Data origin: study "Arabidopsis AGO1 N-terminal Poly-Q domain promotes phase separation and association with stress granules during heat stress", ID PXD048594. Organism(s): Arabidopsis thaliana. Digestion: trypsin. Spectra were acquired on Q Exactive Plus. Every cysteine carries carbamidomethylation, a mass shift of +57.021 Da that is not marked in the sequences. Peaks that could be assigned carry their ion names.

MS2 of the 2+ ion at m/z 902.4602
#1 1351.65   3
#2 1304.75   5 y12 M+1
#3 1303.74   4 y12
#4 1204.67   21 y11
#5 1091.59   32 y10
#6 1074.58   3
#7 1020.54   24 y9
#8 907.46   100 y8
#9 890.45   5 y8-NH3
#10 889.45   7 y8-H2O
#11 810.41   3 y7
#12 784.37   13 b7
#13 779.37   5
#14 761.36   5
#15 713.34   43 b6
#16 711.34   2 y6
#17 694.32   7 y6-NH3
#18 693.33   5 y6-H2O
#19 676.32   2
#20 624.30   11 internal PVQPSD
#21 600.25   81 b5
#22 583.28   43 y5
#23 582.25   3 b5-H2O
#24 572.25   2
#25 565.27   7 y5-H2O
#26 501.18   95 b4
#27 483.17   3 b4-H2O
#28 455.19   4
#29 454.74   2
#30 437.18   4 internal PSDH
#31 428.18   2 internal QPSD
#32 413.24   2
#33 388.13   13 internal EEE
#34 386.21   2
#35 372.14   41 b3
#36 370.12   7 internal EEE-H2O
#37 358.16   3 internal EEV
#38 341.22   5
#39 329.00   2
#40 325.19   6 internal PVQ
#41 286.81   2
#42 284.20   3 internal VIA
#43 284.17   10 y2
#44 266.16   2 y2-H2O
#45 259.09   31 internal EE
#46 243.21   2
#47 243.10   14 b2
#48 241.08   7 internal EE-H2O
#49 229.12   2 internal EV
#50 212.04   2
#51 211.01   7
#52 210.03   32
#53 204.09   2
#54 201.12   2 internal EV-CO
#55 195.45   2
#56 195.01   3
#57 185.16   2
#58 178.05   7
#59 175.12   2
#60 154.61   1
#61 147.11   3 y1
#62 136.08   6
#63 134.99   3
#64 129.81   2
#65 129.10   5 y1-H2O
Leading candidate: (ac)-AEEEVIAIPVQPSDHK, probability 99%
Mods: acetylation on the N-terminus; Chemical formula: C79H126N20O28; Mass error: +0.4 ppm; Share of listed intensity explained: 86%; Bond coverage: 12 of 15; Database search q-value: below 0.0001; Order not fixed by the main ion series: A1-E2, P12-D14